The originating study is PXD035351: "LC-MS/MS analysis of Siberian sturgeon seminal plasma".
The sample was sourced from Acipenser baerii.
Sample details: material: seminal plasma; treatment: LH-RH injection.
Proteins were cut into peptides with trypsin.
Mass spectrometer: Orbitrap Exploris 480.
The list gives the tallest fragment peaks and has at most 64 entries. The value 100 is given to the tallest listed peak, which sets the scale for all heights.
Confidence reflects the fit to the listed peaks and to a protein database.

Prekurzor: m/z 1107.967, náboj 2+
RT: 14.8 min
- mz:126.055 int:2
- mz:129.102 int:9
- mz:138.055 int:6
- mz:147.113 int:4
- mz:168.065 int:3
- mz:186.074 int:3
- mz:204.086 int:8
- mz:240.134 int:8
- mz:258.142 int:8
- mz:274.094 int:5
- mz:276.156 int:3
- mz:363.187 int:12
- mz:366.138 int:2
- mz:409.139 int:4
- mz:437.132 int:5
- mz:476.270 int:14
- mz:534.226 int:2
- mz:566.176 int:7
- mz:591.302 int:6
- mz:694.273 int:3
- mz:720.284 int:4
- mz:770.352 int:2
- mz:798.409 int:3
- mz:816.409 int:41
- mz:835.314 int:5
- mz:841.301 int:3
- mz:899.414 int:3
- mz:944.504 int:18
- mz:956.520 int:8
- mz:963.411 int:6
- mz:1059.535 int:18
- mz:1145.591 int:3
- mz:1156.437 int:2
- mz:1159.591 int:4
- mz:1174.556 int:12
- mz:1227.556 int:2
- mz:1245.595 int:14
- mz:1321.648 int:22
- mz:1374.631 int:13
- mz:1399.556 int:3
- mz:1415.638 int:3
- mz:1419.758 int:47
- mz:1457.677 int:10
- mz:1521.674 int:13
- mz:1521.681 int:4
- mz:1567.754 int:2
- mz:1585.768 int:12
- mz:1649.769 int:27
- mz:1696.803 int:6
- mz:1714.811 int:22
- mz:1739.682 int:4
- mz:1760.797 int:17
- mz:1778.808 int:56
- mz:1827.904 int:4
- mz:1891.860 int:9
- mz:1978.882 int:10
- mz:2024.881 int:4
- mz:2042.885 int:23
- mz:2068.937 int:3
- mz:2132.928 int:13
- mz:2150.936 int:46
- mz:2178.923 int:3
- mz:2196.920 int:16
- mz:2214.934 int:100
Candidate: GDC(+47.98)IEKM(+15.99)EADDKPQDLSEK
Reliability: 85%
Formula: C87H143N23O40S2
Intensity explained: 66%
Cleavages seen: 15 of 18
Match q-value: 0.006
Protein match: Serum albumin 2 (EOD39_11471, A0A662YVA5)
Residues the ladder does not order: G1-D2, C3-I4, P13-Q14
Peak identities:
147.113,y(1)
276.156,y(2)
363.187,y(3)
476.270,y(4)
591.302,y(5)
816.409,y(7)
944.504,y(8)
1059.535,y(9)
1174.556,y(10)
1245.595,y(11)
1374.631,y(12)
1521.674,y(13)
1649.769,y(14)
1778.808,y(15)
2042.885,y(17)
437.132,b(4)
566.176,b(5)
694.273,b(6)
841.301,b(7)
1739.682,b(15)
129.102,y(1)-H2O
258.142,y(2)-H2O
1457.677,y(13)-CH4SO
1585.768,y(14)-CH4SO
1714.811,y(15)-CH4SO
1760.797,y(15)-H2O
1827.904,y(16)-CH4SO
1978.882,y(17)-CH4SO
2024.881,y(17)-H2O
409.139,a(4)
2214.934,precursor
534.226,internal EKM(+15.99)E